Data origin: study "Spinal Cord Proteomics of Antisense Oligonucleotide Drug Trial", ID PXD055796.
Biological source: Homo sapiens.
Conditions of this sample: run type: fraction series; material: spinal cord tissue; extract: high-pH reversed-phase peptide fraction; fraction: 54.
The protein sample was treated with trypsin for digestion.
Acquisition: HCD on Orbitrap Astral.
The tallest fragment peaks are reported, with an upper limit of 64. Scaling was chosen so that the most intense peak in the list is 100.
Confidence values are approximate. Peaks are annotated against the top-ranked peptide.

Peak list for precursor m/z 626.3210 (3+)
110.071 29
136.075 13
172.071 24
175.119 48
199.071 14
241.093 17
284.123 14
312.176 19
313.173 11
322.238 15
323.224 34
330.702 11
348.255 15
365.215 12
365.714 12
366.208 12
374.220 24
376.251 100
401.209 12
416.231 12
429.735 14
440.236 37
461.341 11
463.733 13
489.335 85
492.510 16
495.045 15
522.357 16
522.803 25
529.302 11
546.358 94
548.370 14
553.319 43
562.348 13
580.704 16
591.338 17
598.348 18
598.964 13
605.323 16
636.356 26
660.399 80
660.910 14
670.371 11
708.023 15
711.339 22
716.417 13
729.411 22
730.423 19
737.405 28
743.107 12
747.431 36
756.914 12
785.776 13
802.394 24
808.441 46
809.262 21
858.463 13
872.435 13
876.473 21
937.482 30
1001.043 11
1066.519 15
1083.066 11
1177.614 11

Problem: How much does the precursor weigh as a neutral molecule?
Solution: The m/z less the proton mass (1.00728), all multiplied by 3, is 1875.941 Da.

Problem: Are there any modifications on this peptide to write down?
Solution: Yes, the following: a TMTpro tag on the N-terminus and oxidation on M10.

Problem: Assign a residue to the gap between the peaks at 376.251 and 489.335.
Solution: A difference of 113.084 is observed; it matches leucine or isoleucine (L/I), residue mass 113.084.

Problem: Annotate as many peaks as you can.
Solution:
| m/z | ion |
|---|---|
| 110.071 | immonium H |
| 172.071 | internal GN |
| 175.119 | y1 |
| 312.176 | y2 |
| 348.255 | a1 |
| 376.251 | b1 |
| 401.209 | y6++ |
| 440.236 | y3 |
| 461.341 | a2 |
| 489.335 | b2 |
| 546.358 | b3 |
| 553.319 | y4 |
| 636.356 | y5-CH4SO |
| 660.399 | b4 |
| 737.405 | y6-CH4SO |
| 747.431 | b5 |
| 808.441 | y7-CH4SO |
| 858.463 | b6-H2O |
| 872.435 | y7 |
| 876.473 | b6 |
| 937.482 | y8-CH4SO |
| 1066.519 | y9-CH4SO |

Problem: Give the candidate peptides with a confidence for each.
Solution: [TMTpro]-ALGNSEEATM[Oxidation]LQHR, probability 99%

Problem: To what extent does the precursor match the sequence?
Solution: By calculation the m/z is 626.3217, which means an error of -1.2 ppm.

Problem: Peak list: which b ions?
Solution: b1, b2, b3, b4, b5 and b6.

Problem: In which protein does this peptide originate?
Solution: Utrophin (UTRN, P46939), residues 2519 to 2532.

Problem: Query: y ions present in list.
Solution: y1, y2, y3, y4, y6 and y7.